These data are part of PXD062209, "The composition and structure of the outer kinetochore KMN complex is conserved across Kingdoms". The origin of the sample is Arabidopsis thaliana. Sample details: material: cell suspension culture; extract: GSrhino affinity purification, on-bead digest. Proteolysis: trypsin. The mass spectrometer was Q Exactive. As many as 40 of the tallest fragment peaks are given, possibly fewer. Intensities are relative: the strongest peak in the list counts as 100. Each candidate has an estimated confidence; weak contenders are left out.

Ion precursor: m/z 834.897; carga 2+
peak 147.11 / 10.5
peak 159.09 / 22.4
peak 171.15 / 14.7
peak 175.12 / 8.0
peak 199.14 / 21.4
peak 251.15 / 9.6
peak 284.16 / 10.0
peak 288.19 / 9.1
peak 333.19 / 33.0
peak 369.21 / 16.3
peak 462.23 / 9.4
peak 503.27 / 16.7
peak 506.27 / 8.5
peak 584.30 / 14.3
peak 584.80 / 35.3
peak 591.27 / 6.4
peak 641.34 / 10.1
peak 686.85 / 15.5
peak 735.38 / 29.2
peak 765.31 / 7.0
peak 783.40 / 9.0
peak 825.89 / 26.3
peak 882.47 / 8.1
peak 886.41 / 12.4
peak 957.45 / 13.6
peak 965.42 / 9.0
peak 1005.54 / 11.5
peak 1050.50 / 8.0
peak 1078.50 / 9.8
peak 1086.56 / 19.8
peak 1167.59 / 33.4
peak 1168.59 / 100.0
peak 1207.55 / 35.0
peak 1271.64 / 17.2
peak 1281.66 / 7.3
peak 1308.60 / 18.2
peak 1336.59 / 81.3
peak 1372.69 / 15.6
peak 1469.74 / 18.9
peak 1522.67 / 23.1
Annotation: 147.11 = y1 +K; 333.19 = y2 +W; 462.23 = y3 +E; 591.27 = y4 +E; 765.31 = b6; 965.42 = b8 +LS; 1078.50 = b9 +L; 1207.55 = b10 +E; 1336.59 = b11 +E; 1522.67 = b12 +W; 1308.60 = a11; 825.89 = precursor-H2O 2+; 159.09 = immonium W
Shortlist:
* SNYRDELSLEEWK - very high
Mods: none
Theoretical neutral mass: 1667.7791 Da
Intensity explained: 37%